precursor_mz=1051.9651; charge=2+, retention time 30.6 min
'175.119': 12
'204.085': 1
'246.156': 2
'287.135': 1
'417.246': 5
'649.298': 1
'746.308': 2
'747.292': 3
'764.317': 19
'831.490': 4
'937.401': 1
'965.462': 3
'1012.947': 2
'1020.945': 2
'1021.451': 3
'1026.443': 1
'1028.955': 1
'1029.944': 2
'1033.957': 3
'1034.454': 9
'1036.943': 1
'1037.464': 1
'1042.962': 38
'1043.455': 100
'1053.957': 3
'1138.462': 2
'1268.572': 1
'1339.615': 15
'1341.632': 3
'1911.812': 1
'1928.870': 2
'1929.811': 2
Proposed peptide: QTSGGPVDASSEYQQELER plus a sodium ion in place of a proton (+21.982 Da), site not determined
Probability correct: 0.40
Observed mass: 2101.916 Da
Peaks accounted for:
'175.119': 12 <y1+>
'204.085': 1 <?>
'246.156': 2 <?>
'287.135': 1 <y2-NH3+>
'417.246': 5 <y3+>
'649.298': 1 <?>
'746.308': 2 <b8-H2O+>
'747.292': 3 <b8-NH3+>
'764.317': 19 <b8+>
'831.490': 4 <?>
'937.401': 1 <?>
'965.462': 3 <y7+>
'1012.947': 2 <?>
'1020.945': 2 <?>
'1021.451': 3 <?>
'1026.443': 1 <?>
'1028.955': 1 <?>
'1029.944': 2 <?>
'1033.957': 3 <?>
'1034.454': 9 <?>
'1036.943': 1 <?>
'1037.464': 1 <?>
'1042.962': 38 <precursor-H2O++>
'1043.455': 100 <precursor-NH3++>
'1053.957': 3 <?>
'1138.462': 2 <b12+>
'1268.572': 1 <y10+>
'1339.615': 15 <y11+>
'1341.632': 3 <?>
'1911.812': 1 <?>
'1928.870': 2 <?>
'1929.811': 2 <?>

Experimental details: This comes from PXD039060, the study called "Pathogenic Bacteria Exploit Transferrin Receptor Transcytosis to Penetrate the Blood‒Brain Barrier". Derived from Homo sapiens. Recorded for this sample: strain: HBMEC (human brain microvascular endothelial cells). Proteins were digested with trypsin. Instrument used: Q Exactive HF. Fragmentation used: HCD.